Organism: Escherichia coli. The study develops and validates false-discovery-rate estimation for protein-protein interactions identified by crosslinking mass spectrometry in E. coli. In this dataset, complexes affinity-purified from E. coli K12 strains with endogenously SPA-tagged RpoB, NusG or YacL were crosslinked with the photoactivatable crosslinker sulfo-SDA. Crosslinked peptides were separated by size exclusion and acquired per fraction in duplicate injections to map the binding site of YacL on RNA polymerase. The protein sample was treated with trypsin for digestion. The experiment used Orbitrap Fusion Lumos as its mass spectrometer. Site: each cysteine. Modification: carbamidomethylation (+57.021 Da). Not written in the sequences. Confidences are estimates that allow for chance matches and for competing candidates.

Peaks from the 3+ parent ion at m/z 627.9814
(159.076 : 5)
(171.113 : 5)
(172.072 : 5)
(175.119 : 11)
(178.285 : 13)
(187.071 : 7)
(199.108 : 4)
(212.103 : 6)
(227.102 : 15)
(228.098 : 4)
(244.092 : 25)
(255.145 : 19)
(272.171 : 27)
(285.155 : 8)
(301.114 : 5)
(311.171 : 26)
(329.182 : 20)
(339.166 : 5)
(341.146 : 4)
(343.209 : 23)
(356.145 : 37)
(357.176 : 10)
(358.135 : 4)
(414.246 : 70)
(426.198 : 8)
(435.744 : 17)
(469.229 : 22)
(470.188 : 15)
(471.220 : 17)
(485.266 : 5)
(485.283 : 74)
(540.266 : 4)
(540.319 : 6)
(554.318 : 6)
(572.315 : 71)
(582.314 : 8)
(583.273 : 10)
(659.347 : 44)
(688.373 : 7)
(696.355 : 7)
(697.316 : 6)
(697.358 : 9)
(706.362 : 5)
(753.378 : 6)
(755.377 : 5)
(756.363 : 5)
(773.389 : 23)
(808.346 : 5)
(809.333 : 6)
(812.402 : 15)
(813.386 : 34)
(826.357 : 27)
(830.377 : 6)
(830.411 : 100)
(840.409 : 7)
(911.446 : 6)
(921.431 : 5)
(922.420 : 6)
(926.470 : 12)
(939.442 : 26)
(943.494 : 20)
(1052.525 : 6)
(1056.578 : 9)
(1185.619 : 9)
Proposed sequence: ADGINPEELLGNSSAAAPR
Conf.: 0.99
Also possible: none found
Molecular formula: C78H128N24O30 | Calculated monoisotopic mass: 1880.9228 Da | Error: -0.2 ppm | Share of listed intensity explained: 89% | Cleavages seen: 16 of 18 | Protein match: DNA-binding protein StpA (stpA, P0ACG2) | Residues whose order the peaks leave open: A1-D2, P6-E7
Assignments:
a2: 159.08
int(GI): 171.11
int(GN): 172.07
y1: 175.12
b2: 187.07
int(PE-CO): 199.11
int(NP): 212.10
int(PE): 227.10
b3: 244.09
y2-NH3: 255.15
y2: 272.17
int(GIN): 285.16
int(AAAP): 311.17
a4: 329.18
b4-H2O: 339.17
int(NPE): 341.15
y3: 343.21
int(PEE): 356.15
b4: 357.18
y4: 414.25
int(PEEL): 469.23
int(NPEE): 470.19
b5: 471.22
y5: 485.28
y6: 572.32
int(PEELL): 582.31
y7: 659.35
b7: 697.32
y14-H2O^2: 697.36
y14^2: 706.36
y8-H2O: 755.38
y8-NH3: 756.36
y8: 773.39
b8-H2O: 808.35
b8-NH3: 809.33
y9-H2O: 812.40
y9-NH3: 813.39
b8: 826.36
y9: 830.41
a9: 911.45
b9-H2O: 921.43
b9-NH3: 922.42
y10-NH3: 926.47
b9: 939.44
y10: 943.49
b10: 1052.53
y11: 1056.58
y12: 1185.62